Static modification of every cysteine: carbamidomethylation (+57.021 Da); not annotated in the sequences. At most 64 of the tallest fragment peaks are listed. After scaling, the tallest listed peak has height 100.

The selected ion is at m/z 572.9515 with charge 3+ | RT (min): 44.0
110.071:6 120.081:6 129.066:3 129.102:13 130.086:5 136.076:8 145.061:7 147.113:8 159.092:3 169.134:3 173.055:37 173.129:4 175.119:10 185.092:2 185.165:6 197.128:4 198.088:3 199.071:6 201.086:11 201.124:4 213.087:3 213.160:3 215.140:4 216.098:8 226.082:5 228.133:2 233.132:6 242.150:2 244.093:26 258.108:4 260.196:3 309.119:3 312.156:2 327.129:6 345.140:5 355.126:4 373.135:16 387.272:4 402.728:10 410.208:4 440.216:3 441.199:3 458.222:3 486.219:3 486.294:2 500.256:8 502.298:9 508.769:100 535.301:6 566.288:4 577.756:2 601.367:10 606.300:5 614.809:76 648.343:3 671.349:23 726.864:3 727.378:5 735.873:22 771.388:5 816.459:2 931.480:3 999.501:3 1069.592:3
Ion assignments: {"175.119": "y_1", "387.272": "y_3", "502.298": "y_4", "601.367": "y_5", "816.459": "y_7", "931.480": "y_8", "566.288": "y_10++", "345.140": "b_3", "458.222": "b_4", "199.071": "b_2-H2O", "327.129": "b_3-H2O", "440.216": "b_4-H2O", "441.199": "b_4-NH3"}
Proposed peptide: ESQLQEADSQVDLVR (0.90)
Mods: none
Molecular formula: C70H117N21O29
Calculated mass: 1715.8326 Da
Precursor mass error: +0.0 ppm
Explained intensity: 12%
Observed mass: 1715.833 Da

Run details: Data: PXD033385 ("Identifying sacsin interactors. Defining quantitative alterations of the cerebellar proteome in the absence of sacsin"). Organisms in this study: Homo sapiens and Mus musculus. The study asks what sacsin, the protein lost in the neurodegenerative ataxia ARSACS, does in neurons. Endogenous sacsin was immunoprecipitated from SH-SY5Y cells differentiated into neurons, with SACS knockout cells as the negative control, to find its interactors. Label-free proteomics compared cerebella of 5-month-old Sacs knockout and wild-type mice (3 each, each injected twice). The sample: strain: C57BL/6; material: cerebellum; genotype: Sacs knockout; extract: whole tissue lysate (8 M urea); method: Orbitrap Exploris 480. Peptides were generated by digestion with trypsin. Peptide fragmentation: HCD.